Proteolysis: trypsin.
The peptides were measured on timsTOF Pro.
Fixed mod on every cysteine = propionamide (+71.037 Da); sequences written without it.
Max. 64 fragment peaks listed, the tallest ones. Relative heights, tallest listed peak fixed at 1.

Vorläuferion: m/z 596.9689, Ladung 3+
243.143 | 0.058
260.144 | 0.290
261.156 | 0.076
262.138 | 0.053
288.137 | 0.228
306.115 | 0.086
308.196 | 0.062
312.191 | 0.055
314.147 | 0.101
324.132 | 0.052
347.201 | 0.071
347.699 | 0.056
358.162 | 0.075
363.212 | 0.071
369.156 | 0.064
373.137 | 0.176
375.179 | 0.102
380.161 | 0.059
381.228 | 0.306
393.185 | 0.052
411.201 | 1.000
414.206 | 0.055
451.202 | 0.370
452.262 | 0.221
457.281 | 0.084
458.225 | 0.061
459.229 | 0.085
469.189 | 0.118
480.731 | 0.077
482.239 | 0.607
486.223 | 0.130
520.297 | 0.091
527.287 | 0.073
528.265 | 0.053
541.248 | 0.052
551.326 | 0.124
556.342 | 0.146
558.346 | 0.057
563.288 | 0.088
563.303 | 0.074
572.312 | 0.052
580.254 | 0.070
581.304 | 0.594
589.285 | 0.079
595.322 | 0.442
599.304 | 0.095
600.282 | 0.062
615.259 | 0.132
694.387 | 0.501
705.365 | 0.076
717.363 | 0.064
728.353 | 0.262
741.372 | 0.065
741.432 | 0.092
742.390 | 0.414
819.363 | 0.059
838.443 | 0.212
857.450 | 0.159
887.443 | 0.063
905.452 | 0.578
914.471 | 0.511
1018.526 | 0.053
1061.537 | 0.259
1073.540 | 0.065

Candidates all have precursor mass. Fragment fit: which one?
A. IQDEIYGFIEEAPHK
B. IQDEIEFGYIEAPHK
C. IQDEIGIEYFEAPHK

B: IQDEIEFGYIEAPHK.

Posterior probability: 0.99
Peaks accounted for: 581.30 [y5], 914.47 [y8], 694.39 [y6], 381.23 [y3], 728.35 [b6], 1061.54 [y9], 452.26 [y4], 373.14 [int(QDE)], 857.45 [y7], 486.22 [b4], 469.19 [b4-NH3], 599.30 [b5], 563.29 [y5-H2O], 358.16 [int(DEI)], 363.21 [y3-H2O], 458.23 [a4], 347.70 [y6²⁺]